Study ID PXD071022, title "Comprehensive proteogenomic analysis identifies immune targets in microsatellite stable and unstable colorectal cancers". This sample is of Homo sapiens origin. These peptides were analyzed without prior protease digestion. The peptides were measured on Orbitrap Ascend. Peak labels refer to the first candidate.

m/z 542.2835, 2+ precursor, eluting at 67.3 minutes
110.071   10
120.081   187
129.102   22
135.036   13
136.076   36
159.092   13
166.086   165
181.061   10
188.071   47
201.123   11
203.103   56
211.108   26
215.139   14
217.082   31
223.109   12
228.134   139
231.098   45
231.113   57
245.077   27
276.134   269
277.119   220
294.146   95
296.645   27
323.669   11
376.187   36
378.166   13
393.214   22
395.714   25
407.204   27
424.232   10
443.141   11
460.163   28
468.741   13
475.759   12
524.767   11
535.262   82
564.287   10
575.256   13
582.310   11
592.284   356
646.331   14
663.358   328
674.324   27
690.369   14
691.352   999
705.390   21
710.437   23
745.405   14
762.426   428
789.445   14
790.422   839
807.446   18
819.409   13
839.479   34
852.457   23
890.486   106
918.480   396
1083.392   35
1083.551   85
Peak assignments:
y1 +F	166.086
y2 +Q	294.146
y3 +V	393.214
b3 +RSY	407.204
b4 +Q	535.262
b5 +G	592.284
b5^2	296.645
b6 +V	691.352
b7 +V	790.422
b7^2	395.714
b8 +Q	918.480
y2-18	276.134
y2-17	277.119
y3-17	376.187
b5-17	575.256
b6-17	674.324
a5	564.287
a6	663.358
a7	762.426
a8	890.486
internal-VQ	228.134
Imm-F	120.081
Imm-Y	136.076
Best hit: RSYQGVVQF
Estimated confidence: 99%
Lower-ranked matches: nothing close
Molecular formula: C49H74N14O14
Precursor mass error: +1.4 ppm
Share of listed intensity explained: 85%
Backbone bonds with an ion: 6 of 8
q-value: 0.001
Protein: Vang-like protein 2 (VANGL2, Q9ULK5)
Observed mass: 1082.552 Da